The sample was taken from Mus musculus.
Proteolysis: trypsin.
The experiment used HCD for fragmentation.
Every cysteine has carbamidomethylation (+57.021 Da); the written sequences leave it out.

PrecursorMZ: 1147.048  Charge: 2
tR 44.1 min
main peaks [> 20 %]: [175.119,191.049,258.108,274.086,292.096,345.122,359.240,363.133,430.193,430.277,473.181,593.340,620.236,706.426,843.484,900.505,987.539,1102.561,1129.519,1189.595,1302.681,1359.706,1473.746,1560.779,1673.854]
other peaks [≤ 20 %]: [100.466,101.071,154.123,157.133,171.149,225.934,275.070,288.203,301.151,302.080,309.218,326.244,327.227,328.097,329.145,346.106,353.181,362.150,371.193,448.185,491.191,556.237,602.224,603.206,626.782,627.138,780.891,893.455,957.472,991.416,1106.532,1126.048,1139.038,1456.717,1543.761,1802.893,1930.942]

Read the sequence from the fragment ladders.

The precursor ion at m/z 1147.048 carries charge 2+, so its neutral mass is 2292.081 Da.

With water plus a proton (19.018) as the starting point, the y ladder from the C-terminus reads:
y1 175.119: +156.101 = R
y2 288.203: +113.084 = L/I
y3 359.240: +71.037 = A
y4 430.277: +71.037 = A
y5 593.340: +163.063 = Y
y6 706.426: +113.086 = L/I
y7 843.484: +137.058 = H
y8 900.505: +57.021 = G
y9 987.539: +87.034 = S
y10 1102.561: +115.022 = D
y11 1189.595: +87.034 = S
y12 1302.681: +113.086 = L/I
y13 1359.706: +57.025 = G
y14 1473.746: +114.040 = N
y15 1560.779: +87.033 = S
y16 1673.854: +113.075 = L/I
y17 1802.893: +129.039 = E
Subtracting the last y ion from MH+: 490.20 = an unassigned stretch

b ions: N-terminus first, starting mass one proton (1.007):
b1 191.049: +190.042 = M(+15.99) with the terminal +43.01
b2 292.096: +101.047 = T
b3 363.133: +71.037 = A
b4 491.191: +128.058 = Q
b5 620.236: +129.045 = E
b ion 991.416: +371.180 = an unassigned stretch

The match is (carb)-M(ox)TAQELSNGISDSGHLYAALR (calculated mass 2292.080 Da). The mass differences alone cannot distinguish L from I.

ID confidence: fairly confident
Annotated peaks: y1 (175.119), y2 (288.203), y3 (359.240), y4 (430.277), y5 (593.340), y6 (706.426), y7 (843.484), y8 (900.505), y9 (987.539), y10 (1102.561), y11 (1189.595), y12 (1302.681), y13 (1359.706), y14 (1473.746), y15 (1560.779), y15^2+ (780.891), y16 (1673.854), y17 (1802.893), b1 (191.049), b2 (292.096), b3 (363.133), b4 (491.191), b5 (620.236), b9 (991.416), y14-NH3 (1456.717), y15-NH3 (1543.761), y18-NH3^2+ (957.472), b2-H2O (274.086), b3-H2O (345.122), b4-H2O (473.181), b5-CH4SO (556.237), b5-H2O (602.224), b5-NH3 (603.206), int(QE) (258.108), int(TAQ) (301.151), int(AQE) (329.145), int(QEL-H2O) (353.181), int(QEL) (371.193), int(TAQE) (430.193), immonium Q (101.071)